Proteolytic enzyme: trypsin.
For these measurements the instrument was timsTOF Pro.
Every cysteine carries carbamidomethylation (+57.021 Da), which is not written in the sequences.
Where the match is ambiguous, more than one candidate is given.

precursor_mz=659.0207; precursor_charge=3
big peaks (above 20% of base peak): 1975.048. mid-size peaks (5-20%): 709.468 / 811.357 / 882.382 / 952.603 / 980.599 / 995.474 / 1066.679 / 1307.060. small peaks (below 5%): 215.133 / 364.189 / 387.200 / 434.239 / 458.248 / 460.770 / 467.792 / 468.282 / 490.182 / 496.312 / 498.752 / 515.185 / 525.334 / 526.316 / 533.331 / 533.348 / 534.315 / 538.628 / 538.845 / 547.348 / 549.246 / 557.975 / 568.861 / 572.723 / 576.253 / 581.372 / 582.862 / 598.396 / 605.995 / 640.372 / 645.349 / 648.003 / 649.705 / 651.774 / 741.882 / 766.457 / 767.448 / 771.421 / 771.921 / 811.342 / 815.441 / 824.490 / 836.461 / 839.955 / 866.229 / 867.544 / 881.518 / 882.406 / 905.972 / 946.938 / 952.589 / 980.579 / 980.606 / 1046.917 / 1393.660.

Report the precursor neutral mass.
In daltons, 1974.040, from (m/z − 1.00728) × 3.

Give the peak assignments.
549.246: y5; 811.342: y7 +DF; 882.382: y8 +A; 995.474: y9 +I; 581.372: b5; 709.468: b6 +K; 824.490: b7 +D; 881.518: b8 +G; 980.579: b9 +V; 547.348: b10++ +I; 582.862: b11++ +A; 640.372: b12++ +D; 771.421: b14++ +FD; 905.972: b17-H2O++; 952.589: a9; 1975.048: prec; 771.921: b14++ iso1

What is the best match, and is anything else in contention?
TIRPLKDGVIADFDASEK (almost certain)

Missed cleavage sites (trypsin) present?
1, C-terminal to K6.